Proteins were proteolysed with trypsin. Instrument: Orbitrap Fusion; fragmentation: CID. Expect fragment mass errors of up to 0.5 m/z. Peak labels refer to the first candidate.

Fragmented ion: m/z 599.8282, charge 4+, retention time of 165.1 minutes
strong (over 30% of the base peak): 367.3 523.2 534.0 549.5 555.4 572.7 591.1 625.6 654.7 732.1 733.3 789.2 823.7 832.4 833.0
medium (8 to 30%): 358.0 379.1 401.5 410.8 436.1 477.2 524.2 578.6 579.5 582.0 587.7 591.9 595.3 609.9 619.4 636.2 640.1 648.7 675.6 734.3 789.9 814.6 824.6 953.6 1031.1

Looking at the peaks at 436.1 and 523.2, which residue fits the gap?
Observed difference: 87.1. Matching residue: serine (S). Residue mass: 87.0.

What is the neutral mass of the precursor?
2395.284 Da, calculated as (m/z − 1.00728) × 4.

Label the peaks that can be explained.
379.1: y3 +GM(ox)R, 436.1: y4 +G, 523.2: y5 +S, 636.2: y6 +L, 733.3: y7 +P, 367.3: y7^2+, 410.8: y8^2+ +S, 534.0: b7^2+, 640.1: b9^2+ +LV, 675.6: b10^2+ +A, 732.1: b11^2+ +L, 789.2: b12^2+ +N, 832.4: b13^2+ +S, 595.3: prec-H2O^4+

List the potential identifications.
(tmt)-DFQPVLHLVALNSPLSGGM(ox)R (prob. 99%)